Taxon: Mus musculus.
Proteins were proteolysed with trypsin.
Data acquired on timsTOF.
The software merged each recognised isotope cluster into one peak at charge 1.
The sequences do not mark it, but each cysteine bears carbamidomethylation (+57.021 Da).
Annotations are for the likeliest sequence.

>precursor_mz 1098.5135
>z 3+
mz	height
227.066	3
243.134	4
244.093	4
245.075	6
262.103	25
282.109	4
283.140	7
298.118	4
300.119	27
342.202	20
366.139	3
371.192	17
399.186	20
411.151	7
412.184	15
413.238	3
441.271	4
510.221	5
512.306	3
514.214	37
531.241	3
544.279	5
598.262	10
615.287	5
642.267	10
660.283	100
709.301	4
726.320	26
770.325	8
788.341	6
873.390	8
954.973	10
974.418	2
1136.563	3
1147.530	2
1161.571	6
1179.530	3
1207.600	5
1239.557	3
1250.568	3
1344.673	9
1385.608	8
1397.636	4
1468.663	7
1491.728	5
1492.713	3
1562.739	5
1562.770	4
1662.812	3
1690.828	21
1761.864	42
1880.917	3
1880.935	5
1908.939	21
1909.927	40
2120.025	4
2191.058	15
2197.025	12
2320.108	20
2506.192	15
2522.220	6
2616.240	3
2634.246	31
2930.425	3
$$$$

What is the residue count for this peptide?
Residues: 31.

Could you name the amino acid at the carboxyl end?
Glutamine [Q].

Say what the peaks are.
y2+ (262.10), y6+ (660.28), y7+ (788.34), y8+ (974.42), y12+ (1385.61), b3+ (342.20), b4+ (441.27), b5+ (512.31), b12+ (1136.56), b13+ (1207.60), b14+ (1344.67), b15+ (1491.73), b16+ (1562.77), b17+ (1690.83), b18+ (1761.86), b19+ (1908.94), b19++ (954.97), b21+ (2120.03), b22+ (2191.06), b23+ (2320.11), b24+ (2506.19), b25+ (2634.25), y2-H2O+ (244.09), y2-NH3+ (245.08), y6-H2O+ (642.27), y7-H2O+ (770.33), b25-H2O+ (2616.24), a19+ (1880.94), int(LE) (243.13), int(PSD-H2O) (282.11), int(PNA) (283.14), int(PSD) (300.12), int(PSDV) (399.19), int(PNAE) (412.18), int(LEVA) (413.24), int(PSDVD) (514.21), int(PNAEW) (598.26), int(PNAEWQ) (726.32), b19+ iso1 (1909.93)

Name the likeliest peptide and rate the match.
VLEVASGSGQHAAHFAQAFPNAEWQPSDVDQ [almost certain]

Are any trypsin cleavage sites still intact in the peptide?
None were missed.